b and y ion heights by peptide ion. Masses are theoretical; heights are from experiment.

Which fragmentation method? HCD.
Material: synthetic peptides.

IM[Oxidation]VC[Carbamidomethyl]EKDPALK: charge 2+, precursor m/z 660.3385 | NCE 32
147.113 ... 0.21 y1
260.197 ... 0.20 y2
261.127 ... 0.26 b2
331.234 ... 0.05 y3
360.195 ... 0.08 b3
428.287 ... 1.00 y4
480.745 ... 0.05 y8++
495.225 ... 0.03 b8++
520.226 ... 0.02 b4
530.279 ... 0.10 y9++
543.314 ... 0.05 y5
603.797 ... 0.12 y10++
649.268 ... 0.03 b5
671.409 ... 0.06 y6
777.363 ... 0.01 b6
892.390 ... 0.28 b7
960.482 ... 0.21 y8
1059.550 ... 0.28 y9
1173.564 ... 0.02 b10
1206.586 ... 0.02 y10

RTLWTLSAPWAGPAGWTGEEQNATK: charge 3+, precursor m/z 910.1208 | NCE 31
147.113 ... 0.20 y1
248.160 ... 0.20 y2
319.198 ... 0.09 y3
433.241 ... 0.16 y4
557.319 ... 0.14 b4
561.299 ... 0.16 y5
642.348 ... 0.09 b11++
658.367 ... 0.11 b5
690.342 ... 0.23 y6
694.826 ... 0.21 y13++
771.451 ... 0.16 b6
858.483 ... 0.25 b7
876.406 ... 0.62 y8
900.421 ... 0.12 y17++
929.520 ... 1.00 b8
977.453 ... 0.69 y9
979.456 ... 0.15 y19++
1020.010 ... 0.12 b19++
1148.561 ... 0.10 b21++
1163.533 ... 0.30 y10
1212.652 ... 0.30 b10
1220.554 ... 0.40 y11
1283.690 ... 0.43 b11
1291.591 ... 0.15 y12
1291.625 ... 0.15 b24++
1340.711 ... 0.56 b12
1388.644 ... 0.29 y13
1445.666 ... 0.24 y14
1516.703 ... 0.08 y15

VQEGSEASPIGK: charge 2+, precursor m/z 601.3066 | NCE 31
147.113 ... 0.33 y1
204.134 ... 0.19 y2
228.134 ... 0.69 b2
317.218 ... 0.03 y3
357.177 ... 0.13 b3
414.271 ... 0.47 y4
423.222 ... 0.03 y9++
501.303 ... 0.15 y5
551.772 ... 0.09 y11++
572.340 ... 0.15 y6
701.383 ... 0.12 y7
788.415 ... 0.10 y8
845.436 ... 0.50 y9
974.479 ... 1.00 y10

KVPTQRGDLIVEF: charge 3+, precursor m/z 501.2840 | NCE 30
166.086 ... 1.00 y1
228.171 ... 0.15 b2
295.129 ... 0.07 y2
394.197 ... 0.01 y3
441.743 ... 0.11 b8++
498.285 ... 0.25 b9++
554.827 ... 0.61 b10++
604.362 ... 0.43 b11++
668.883 ... 0.25 b12++
882.479 ... 0.11 b8
995.563 ... 0.04 b9
1108.647 ... 0.04 b10

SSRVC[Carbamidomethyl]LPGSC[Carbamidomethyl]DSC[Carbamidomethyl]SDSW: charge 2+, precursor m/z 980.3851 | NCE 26
205.097 ... 0.06 y1
292.129 ... 0.12 y2
430.241 ... 0.09 b4
590.271 ... 0.16 b5
703.356 ... 1.00 b6
834.824 ... 0.09 b15++
878.340 ... 0.17 b16++
944.462 ... 0.15 b9
1016.308 ... 0.09 y8
1104.492 ... 0.10 b10
1219.519 ... 0.15 b11
1257.415 ... 0.62 y11
1306.551 ... 0.11 b12
1466.582 ... 0.12 b13

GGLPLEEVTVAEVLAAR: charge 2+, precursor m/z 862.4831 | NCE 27
175.119 ... 0.02 y1
228.134 ... 0.03 b3
246.156 ... 0.04 y2
317.193 ... 0.08 y3
325.187 ... 0.06 b4
430.277 ... 0.07 y4
438.271 ... 0.06 b5
529.346 ... 0.06 y5
567.314 ... 0.08 b6
643.851 ... 0.01 y12++
658.388 ... 0.12 y6
696.356 ... 0.07 b7
700.393 ... 0.01 y13++
729.425 ... 0.40 y7
748.920 ... 1.00 y14++
795.425 ... 0.09 b8
805.462 ... 0.07 y15++
828.494 ... 0.19 y8
896.472 ... 0.03 b9
929.541 ... 0.51 y9
995.541 ... 0.02 b10
1028.610 ... 0.25 y10
1066.578 ... 0.01 b11
1157.652 ... 0.25 y11
1286.695 ... 0.21 y12
1294.689 ... 0.01 b13
1399.779 ... 0.06 y13
1407.773 ... 0.01 b14
1478.810 ... 0.01 b15
1496.832 ... 0.07 y14

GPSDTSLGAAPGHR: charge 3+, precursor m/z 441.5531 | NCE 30
155.081 ... 0.13 b2
175.119 ... 0.11 y1
233.630 ... 0.53 y4++
242.114 ... 0.04 b3
269.148 ... 0.08 y5++
304.667 ... 0.01 y6++
312.178 ... 0.04 y2
333.178 ... 0.02 y7++
357.140 ... 0.06 b4
369.199 ... 0.15 y3
389.720 ... 0.02 y8++
433.236 ... 0.01 y9++
458.188 ... 0.01 b5
466.252 ... 1.00 y4
483.759 ... 0.02 y10++
537.289 ... 0.19 y5
541.273 ... 0.01 y11++
545.220 ... 0.05 b6
584.789 ... 0.03 y12++
608.326 ... 0.09 y6
658.304 ... 0.03 b7
665.348 ... 0.35 y7
715.326 ... 0.08 b8
778.432 ... 0.05 y8
786.363 ... 0.05 b9
865.464 ... 0.03 y9

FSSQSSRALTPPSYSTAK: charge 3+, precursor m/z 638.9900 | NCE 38
147.113 ... 0.72 y1
218.150 ... 0.30 y2
235.108 ... 0.31 b2
319.198 ... 0.26 y3
377.193 ... 0.21 y7++
390.685 ... 0.09 b7++
406.230 ... 0.36 y4
425.719 ... 0.38 y8++
569.293 ... 0.22 y5
630.323 ... 0.08 b12++
656.325 ... 0.29 y6
733.386 ... 0.14 y14++
753.378 ... 1.00 y7
780.363 ... 0.14 b7
840.931 ... 0.11 y16++
850.430 ... 0.98 y8
884.447 ... 0.21 y17++
964.485 ... 0.13 b9
1065.532 ... 0.20 b10